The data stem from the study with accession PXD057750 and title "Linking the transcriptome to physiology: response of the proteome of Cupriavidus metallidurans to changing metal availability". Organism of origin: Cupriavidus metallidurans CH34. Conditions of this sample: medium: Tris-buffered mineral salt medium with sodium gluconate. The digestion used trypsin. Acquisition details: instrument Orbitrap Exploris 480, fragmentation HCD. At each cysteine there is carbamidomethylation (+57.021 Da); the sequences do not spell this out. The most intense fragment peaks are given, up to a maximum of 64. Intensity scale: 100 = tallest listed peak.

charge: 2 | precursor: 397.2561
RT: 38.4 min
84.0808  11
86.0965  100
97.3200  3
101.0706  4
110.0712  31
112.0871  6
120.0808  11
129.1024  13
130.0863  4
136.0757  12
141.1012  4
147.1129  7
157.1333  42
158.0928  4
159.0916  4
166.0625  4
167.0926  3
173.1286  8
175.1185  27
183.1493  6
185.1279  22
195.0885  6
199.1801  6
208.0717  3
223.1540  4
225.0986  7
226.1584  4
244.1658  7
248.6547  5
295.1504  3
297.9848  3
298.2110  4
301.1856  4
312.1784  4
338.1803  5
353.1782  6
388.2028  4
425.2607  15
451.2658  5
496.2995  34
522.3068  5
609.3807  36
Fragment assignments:
86.0965: imm(L/I)
157.1333: a2
609.3807: y5
496.2995: y4
110.0712: imm(H)
175.1185: y1
185.1279: b2
425.2607: y3
112.0871: imm(R-NH3)
248.6547: y4(2+)
312.1784: y2
298.2110: b3
158.0928: y1-NH3
295.1504: y2-NH3
Match: ALLAIHR
Certainty: 99%
PTMs: none
Molecular formula: C36H64N12O8
Calculated mass: 792.4970 Da
Error: +0.8 ppm
Matched intensity: 67%
Taxon: Cupriavidus metallidurans
Measured neutral mass: 792.498 Da
Order taken from the database: A1-L2